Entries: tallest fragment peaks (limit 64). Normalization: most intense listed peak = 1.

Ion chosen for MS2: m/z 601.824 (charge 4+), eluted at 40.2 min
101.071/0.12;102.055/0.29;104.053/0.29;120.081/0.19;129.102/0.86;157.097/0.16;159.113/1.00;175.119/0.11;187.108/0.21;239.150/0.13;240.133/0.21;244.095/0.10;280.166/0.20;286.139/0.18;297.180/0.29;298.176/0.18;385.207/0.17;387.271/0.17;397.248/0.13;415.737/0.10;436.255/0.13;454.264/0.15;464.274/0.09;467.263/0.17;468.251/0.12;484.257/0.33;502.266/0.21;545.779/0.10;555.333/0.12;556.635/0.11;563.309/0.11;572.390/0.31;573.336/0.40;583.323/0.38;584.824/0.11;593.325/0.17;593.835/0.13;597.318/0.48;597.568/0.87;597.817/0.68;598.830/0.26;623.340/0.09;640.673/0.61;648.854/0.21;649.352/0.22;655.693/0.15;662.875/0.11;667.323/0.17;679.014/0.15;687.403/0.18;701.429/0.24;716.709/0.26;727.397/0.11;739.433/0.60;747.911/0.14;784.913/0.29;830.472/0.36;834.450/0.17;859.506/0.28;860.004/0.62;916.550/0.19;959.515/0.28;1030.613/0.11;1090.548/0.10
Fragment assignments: 101.071 -> a1, 102.055 -> imm(E), 104.053 -> imm(M), 120.081 -> b2-H2O++, 175.119 -> y1, 239.150 -> b2-H2O, 240.133 -> b2-NH3, 387.271 -> y3, 415.737 -> y7++, 467.263 -> b4-H2O, 468.251 -> b4-NH3, 545.779 -> y9++, 572.390 -> y5, 584.824 -> b10-H2O++, 593.835 -> b10++, 597.318 -> prec-H2O++++, 597.568 -> prec-NH3++++, 597.817 -> prec-NH3++++ isotope, 640.673 -> y16+++, 648.854 -> b11-H2O++, 649.352 -> b11-NH3++, 667.323 -> y11++, 679.014 -> y17+++, 701.429 -> y6, 716.709 -> y18+++, 830.472 -> y7, 959.515 -> y8, 1090.548 -> y9
Peptide: QKLDFRALVDQMEEEGKLVR (very strong)
Mods: none; Chemical formula: C104H174N30O33S; Theoretical neutral mass: 2403.2580 Da; Intensity explained: 44%; Source protein: Ribonuclease R (rnr, B2UQL2); Protein positions: 36-55; Protein's organism: Akkermansia muciniphila; Precursor neutral mass: 2403.267 Da

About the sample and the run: Origin (species): Akkermansia muciniphila ATCC BAA-835. The proteins underwent trypsin digestion. The mass spectrometer used was Orbitrap Exploris 480, with HCD as the fragmentation method.